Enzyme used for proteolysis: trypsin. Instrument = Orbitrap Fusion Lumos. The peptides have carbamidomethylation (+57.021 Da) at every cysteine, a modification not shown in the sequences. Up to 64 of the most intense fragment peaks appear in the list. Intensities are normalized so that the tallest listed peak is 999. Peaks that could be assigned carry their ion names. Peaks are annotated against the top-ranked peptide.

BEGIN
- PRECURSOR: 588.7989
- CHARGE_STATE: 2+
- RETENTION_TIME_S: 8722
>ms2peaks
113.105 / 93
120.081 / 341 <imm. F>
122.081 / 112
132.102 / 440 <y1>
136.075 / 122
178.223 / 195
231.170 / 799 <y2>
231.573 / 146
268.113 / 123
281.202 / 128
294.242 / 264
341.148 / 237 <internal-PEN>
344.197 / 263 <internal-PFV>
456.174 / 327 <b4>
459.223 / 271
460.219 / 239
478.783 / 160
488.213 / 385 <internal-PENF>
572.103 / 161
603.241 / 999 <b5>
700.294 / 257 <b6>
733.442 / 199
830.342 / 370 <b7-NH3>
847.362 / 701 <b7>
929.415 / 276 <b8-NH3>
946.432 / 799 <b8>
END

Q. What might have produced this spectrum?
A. DPENFPFVVL - 99%

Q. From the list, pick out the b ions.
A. b4, b5, b6, b7 and b8.

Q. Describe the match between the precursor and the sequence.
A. Taking 588.8004 as the calculated m/z, the error equals -2.6 ppm.

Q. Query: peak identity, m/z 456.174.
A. m/z 456.174: b4, the first 4 residues (DPEN), charge 1+.

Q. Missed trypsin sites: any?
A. No.